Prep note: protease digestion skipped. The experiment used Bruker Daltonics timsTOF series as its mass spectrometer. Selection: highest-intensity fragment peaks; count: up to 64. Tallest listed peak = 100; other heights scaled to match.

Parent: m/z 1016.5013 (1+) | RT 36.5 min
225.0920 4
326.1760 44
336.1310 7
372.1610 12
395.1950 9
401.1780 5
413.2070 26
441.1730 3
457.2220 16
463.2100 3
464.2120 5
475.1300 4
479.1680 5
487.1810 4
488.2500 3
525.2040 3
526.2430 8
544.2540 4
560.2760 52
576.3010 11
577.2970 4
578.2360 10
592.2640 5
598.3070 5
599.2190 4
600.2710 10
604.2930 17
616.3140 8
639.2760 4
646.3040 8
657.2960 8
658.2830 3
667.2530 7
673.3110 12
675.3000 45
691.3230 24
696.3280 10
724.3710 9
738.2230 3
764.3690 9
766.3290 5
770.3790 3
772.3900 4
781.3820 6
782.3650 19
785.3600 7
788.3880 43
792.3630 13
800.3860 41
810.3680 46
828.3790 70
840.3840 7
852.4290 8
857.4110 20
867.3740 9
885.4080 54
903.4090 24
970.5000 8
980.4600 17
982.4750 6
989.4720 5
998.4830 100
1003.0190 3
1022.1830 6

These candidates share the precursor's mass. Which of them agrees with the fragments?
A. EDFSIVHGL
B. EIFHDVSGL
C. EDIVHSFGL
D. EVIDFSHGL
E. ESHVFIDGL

Option D.

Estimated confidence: almost certain, 99%
Peak annotations:
ion	m/z
int. SH	225.0920
y3	326.1760
int. FSH	372.1610
y4-H2O	395.1950
y4	413.2070
b4	457.2220
int. IDFS	463.2100
int. DFSH	487.1810
y5	560.2760
a5	576.3010
a5 13C	577.2970
b5	604.2930
y6-H2O	657.2960
b6-H2O	673.3110
y6	675.3000
b6	691.3230
y7-H2O	770.3790
y7	788.3880
a7	800.3860
b7-H2O	810.3680
b7	828.3790
a8	857.4110
b8-H2O	867.3740
b8	885.4080
precursor-H2O	998.4830